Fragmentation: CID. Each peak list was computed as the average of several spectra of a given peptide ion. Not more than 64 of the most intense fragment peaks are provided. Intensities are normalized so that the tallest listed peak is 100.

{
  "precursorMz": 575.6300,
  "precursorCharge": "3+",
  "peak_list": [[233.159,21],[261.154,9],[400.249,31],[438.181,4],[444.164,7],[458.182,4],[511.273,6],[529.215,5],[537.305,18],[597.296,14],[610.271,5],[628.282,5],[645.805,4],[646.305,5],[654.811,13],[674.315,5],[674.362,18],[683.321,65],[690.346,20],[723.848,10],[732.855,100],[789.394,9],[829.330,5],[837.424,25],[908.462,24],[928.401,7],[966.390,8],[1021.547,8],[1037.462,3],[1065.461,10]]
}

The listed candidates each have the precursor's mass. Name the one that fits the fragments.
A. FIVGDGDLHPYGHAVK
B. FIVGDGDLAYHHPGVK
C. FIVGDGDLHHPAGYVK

B, that is, FIVGDGDLAYHHPGVK. Matched b and y ions: 10 for A, 13 for B and 10 for C.

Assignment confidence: near certain, 99%
Fragment annotation: 233.159 is a2; 261.154 is b2; 400.249 is y4; 438.181 is int. YHH; 511.273 is y9²⁺; 537.305 is y5; 597.296 is y11²⁺; 645.805 is y12-H2O²⁺; 646.305 is y12-H2O²⁺ 13C; 654.811 is y12²⁺; 674.315 is y13-H2O²⁺; 674.362 is y6; 683.321 is y13²⁺; 723.848 is y14-H2O²⁺; 732.855 is y14²⁺; 789.394 is y15²⁺; 837.424 is y7; 908.462 is y8; 1021.547 is y9